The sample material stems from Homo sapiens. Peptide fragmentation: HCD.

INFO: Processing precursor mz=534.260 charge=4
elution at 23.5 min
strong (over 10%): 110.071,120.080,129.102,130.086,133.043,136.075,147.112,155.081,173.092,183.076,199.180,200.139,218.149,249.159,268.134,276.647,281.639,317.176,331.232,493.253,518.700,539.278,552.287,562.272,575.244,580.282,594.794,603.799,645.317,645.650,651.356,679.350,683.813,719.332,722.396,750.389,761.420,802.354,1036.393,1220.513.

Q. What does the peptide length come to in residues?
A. 19 residues in total.

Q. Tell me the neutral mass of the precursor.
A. From (m/z − 1.00728) × 4 we get 2133.011 Da.

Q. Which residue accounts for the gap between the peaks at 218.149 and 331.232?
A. The gap is 113.083, which matches leucine or isoleucine (L/I), residue mass 113.084.

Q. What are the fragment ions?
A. 147.112 = y1 +K, 218.149 = y2 +A, 331.232 = y3 +L, 761.420 = y7, 539.278 = y9^2 +C[Carbamidomethyl]R, 603.799 = y10^2 +E, 683.813 = y11^2 +C[Carbamidomethyl], 719.332 = y12^2 +A, 645.317 = y17^3, 129.102 = y1-H2O, 130.086 = y1-NH3, 200.139 = y2-H2O, 594.794 = y10-H2O^2, 183.076 = b2-H2O, 493.253 = b5-H2O, 580.282 = b6-H2O, 679.350 = b7-H2O, 750.389 = b8-H2O, 173.092 = a2, 155.081 = internal PG, 120.080 = immonium F, 133.043 = immonium C(cam), 645.650 = y17^3 13C

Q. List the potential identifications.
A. EAPRGSVAC[Carbamidomethyl]EC[Carbamidomethyl]RPGFELAK, probability 99%

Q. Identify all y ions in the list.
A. y1, y2, y3, y7, y9, y10, y11, y12 and y17.

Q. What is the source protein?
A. Signal peptide, CUB and EGF-like domain-containing protein 2 (SCUBE2, Q9NQ36), residues 190 to 208.

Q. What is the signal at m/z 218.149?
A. Peak at m/z 218.149, assigned y2: the last 2 residues (AK), charge 1+.